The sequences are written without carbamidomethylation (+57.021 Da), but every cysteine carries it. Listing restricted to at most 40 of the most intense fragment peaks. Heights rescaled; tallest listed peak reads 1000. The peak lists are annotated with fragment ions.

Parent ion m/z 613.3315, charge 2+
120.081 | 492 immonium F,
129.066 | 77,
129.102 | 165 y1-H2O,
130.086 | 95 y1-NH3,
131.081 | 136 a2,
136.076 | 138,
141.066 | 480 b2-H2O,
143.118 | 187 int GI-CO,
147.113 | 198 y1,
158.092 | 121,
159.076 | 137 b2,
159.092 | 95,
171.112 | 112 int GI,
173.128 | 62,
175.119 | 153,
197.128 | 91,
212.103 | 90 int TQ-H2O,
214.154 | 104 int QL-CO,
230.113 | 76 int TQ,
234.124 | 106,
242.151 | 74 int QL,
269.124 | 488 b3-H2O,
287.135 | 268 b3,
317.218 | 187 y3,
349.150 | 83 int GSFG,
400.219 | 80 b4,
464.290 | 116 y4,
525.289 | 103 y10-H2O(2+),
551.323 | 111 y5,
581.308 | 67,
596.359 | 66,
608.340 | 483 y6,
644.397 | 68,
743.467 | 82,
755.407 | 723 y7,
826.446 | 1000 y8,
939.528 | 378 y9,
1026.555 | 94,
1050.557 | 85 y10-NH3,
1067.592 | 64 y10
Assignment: GTQLAFGSFGIK - almost certain, 99%
Mods: none
Molecular formula: C57H88N14O16
Monoisotopic mass: 1224.6503 Da
Share of listed intensity explained: 84%
Backbone bonds with an ion: 9 of 11
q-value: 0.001
Precursor neutral mass: 1224.648 Da
Residues whose order the peaks leave open: G1-T2, G10-I11

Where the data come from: Enzyme used for proteolysis: trypsin. Setup: Q Exactive HF, HCD.